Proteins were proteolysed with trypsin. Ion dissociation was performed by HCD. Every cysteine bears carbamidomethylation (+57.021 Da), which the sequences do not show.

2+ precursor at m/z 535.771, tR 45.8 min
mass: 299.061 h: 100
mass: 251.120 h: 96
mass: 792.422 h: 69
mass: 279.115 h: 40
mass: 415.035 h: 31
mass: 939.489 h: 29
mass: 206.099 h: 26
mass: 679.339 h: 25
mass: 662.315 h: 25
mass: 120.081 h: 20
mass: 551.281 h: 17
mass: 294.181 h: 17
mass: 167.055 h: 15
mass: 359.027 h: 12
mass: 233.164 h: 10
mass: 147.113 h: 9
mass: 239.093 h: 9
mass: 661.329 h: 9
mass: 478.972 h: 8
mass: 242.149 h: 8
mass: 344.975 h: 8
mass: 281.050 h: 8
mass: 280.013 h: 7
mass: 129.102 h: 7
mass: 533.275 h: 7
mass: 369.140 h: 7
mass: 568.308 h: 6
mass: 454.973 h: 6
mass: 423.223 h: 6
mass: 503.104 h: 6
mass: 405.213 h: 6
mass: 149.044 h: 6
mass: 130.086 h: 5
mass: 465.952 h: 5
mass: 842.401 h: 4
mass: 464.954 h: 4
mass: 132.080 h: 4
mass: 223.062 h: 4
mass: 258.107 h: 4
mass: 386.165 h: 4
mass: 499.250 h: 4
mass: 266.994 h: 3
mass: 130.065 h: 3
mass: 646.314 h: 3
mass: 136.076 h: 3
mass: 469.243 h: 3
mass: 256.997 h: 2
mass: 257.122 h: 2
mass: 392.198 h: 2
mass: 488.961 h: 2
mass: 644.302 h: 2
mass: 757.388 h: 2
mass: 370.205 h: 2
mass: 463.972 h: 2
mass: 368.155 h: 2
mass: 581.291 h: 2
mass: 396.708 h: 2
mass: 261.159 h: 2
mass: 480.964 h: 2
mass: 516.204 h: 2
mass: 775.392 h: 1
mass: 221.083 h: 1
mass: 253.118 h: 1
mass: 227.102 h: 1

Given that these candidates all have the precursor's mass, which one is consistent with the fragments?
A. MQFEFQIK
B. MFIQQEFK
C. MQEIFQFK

It is B, MFIQQEFK. b and y ion matches: 2 for A, 9 for B and 3 for C.

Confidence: confident, 99%
Peak identities: 120.08 -> immonium F, 129.10 -> y1-H2O, 130.09 -> y1-NH3, 147.11 -> y1, 233.16 -> int. FI-CO, 242.15 -> int. IQ, 251.12 -> a2, 257.12 -> int. QQ, 258.11 -> int. QE, 261.16 -> int. FI, 279.12 -> b2, 294.18 -> y2, 368.16 -> int. QQE-H2O, 370.21 -> int. IQQ, 386.17 -> int. QQE, 392.20 -> b3, 405.21 -> y3-H2O, 423.22 -> y3, 499.25 -> int. IQQE, 533.28 -> y4-H2O, 551.28 -> y4, 661.33 -> y5-H2O, 662.32 -> y5-NH3, 679.34 -> y5, 775.39 -> y6-NH3, 792.42 -> y6, 939.49 -> y7